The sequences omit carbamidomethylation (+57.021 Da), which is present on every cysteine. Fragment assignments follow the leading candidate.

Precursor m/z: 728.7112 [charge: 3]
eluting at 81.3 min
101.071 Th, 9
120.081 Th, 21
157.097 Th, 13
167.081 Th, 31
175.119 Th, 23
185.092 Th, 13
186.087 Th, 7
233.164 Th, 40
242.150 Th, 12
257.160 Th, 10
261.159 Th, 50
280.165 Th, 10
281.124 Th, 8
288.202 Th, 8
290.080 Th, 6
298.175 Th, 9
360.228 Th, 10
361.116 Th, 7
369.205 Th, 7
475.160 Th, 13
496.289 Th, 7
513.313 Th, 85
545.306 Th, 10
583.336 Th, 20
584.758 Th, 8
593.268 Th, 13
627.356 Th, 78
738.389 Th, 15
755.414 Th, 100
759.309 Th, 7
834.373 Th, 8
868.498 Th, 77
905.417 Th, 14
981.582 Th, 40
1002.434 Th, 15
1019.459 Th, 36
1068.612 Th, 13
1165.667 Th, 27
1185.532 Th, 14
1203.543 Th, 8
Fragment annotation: 175.119 is y_1 +R, 288.202 is y_2 +L, 513.313 is y_4 +PQ, 257.160 is y_4++, 627.356 is y_5 +N, 755.414 is y_6 +Q, 868.498 is y_7 +L, 981.582 is y_8 +L, 1068.612 is y_9 +S, 1165.667 is y_10 +P, 583.336 is y_10++, 261.159 is b_2 +LF, 360.228 is b_3 +V, 545.306 is b_5 +GQ, 834.373 is b_7 +CE, 905.417 is b_8 +A, 1019.459 is b_9 +N, 1203.543 is b_11 +PS, 496.289 is y_4-NH3, 738.389 is y_6-NH3, 1002.434 is b_9-NH3, 1185.532 is b_11-H2O, 233.164 is a_2, 157.097 is internal VG, 167.081 is internal PS-H2O, 185.092 is internal PS, 186.087 is internal GQ, 242.150 is internal LQ, 280.165 is internal PSL-H2O, 290.080 is internal CE, 298.175 is internal PSL, 361.116 is internal CEA, 475.160 is internal GQCE, 101.071 is imm. Q, 120.081 is imm. F
Best candidate: LFVGQCEANPSLLQNPQLR
How sure: firm, 99%
PTMs: only the fixed ones
Calculated mass: 2183.1157 Da
Explained intensity: 95%
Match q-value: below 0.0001

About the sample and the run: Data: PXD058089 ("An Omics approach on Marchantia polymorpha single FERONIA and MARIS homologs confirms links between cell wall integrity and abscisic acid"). The sample was obtained from Marchantia polymorpha. Conditions of this sample: run type: fraction series; material: thallus with rhizoids; pooled conditions: Tak-1, Tak-2, Mpfer-1, Mpmri-1; extract: strong cation exchange fractionation; fraction: SCX fraction 8. The digest was prepared with trypsin. Precursors were fragmented using HCD; instrument: Q Exactive Plus.